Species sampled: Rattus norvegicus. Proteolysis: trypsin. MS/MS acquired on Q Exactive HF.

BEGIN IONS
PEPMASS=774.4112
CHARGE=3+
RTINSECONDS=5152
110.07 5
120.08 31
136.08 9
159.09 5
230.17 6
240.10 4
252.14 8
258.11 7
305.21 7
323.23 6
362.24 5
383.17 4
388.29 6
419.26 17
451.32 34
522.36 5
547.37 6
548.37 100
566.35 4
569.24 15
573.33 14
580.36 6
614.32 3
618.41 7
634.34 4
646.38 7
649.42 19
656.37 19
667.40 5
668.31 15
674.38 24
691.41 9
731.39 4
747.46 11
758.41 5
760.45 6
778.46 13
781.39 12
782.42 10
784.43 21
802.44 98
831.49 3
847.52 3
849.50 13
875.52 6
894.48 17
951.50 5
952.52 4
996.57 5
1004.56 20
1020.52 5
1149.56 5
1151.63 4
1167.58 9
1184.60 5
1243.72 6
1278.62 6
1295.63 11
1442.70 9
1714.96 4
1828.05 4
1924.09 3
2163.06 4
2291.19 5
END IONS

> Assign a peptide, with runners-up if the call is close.
  [TMTpro]-LTVEQEFMSGIDTDK[TMTpro], 0.99

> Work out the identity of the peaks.
- y1, 451.32
- Imm-F, 120.08
- b6, 1004.56
- b4, 747.46
- y4, 782.42
- b3, 618.41
- tag ion, 305.21
- b5, 875.52
- y3, 667.40
- y2, 566.35
- b7, 1151.63
- y6, 952.52
- a5, 847.52

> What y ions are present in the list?
y1, y2, y3, y4 and y6.